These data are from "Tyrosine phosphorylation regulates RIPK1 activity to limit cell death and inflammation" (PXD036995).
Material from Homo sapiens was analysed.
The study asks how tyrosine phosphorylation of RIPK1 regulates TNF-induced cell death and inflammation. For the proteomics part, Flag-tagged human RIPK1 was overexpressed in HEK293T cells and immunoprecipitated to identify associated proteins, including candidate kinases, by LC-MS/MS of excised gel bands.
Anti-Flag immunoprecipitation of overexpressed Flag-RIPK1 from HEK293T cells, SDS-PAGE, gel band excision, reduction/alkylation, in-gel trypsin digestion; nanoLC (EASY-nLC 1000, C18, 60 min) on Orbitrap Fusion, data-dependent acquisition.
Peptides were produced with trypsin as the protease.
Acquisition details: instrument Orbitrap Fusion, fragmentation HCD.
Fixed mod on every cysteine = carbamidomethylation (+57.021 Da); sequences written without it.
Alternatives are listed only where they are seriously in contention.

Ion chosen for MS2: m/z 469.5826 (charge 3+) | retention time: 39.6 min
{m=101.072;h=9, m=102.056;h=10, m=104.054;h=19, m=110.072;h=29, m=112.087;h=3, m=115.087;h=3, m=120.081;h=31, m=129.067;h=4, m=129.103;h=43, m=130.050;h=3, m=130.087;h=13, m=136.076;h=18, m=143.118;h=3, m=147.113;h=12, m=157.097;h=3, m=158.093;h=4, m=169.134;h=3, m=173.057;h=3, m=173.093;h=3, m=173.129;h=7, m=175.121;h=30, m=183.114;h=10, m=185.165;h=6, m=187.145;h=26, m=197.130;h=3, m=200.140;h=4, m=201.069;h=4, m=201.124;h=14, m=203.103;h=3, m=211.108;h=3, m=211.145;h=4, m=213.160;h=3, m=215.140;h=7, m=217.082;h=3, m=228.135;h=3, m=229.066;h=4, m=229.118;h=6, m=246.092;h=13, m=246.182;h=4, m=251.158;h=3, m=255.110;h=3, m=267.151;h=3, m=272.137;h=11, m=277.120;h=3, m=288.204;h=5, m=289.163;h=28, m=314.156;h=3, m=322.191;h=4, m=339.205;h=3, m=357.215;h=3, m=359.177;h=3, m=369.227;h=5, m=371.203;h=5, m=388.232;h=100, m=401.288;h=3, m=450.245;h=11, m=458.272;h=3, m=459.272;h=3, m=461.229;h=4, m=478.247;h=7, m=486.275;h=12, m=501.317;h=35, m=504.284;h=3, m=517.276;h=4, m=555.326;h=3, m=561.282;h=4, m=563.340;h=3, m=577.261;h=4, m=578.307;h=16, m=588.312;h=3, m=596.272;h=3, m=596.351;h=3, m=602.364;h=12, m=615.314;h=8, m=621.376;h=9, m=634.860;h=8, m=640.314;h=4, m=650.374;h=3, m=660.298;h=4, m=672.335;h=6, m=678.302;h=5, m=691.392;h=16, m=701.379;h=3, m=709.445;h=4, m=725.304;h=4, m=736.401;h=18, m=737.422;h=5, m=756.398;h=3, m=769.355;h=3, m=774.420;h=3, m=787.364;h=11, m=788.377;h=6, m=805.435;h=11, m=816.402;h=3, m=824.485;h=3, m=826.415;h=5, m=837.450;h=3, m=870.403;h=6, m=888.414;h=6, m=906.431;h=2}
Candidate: EVKFEGDTLVNR
Conf.: 99%
Next best: none
Modifications: none
Calculated monoisotopic mass: 1405.7201 Da
Precursor error: +4.1 ppm
Share of listed intensity explained: 48%
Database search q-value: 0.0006
Source protein: Green fluorescent protein (GFP, P42212)
Cleavage: one end was not made by the enzyme
Order taken from the database: E1-V2, G6-D7
Peak assignments: 102.06 -> a1, 112.09 -> immonium R-NH3, 120.08 -> immonium F, 158.09 -> y1-NH3, 173.06 -> internal-GD, 175.12 -> y1, 185.17 -> internal-LV-CO, 187.15 -> internal-TL-CO, 197.13 -> internal-TL-H2O, 201.12 -> a2, 211.11 -> b2-H2O, 213.16 -> internal-LV, 215.14 -> internal-TL, 217.08 -> internal-DT, 229.12 -> b2, 251.16 -> y4++, 272.14 -> y2-NH3, 277.12 -> internal-FE, 289.16 -> y2, 339.21 -> b3-H2O, 357.22 -> b3, 371.20 -> y3-NH3, 388.23 -> y3, 486.28 -> b4-H2O, 501.32 -> y4, 504.28 -> b4, 602.36 -> y5, 615.31 -> b5-H2O, 672.34 -> b6-H2O, 756.40 -> y7-H2O, 774.42 -> y7, 787.36 -> b7-H2O, 888.41 -> b8-H2O, 906.43 -> b8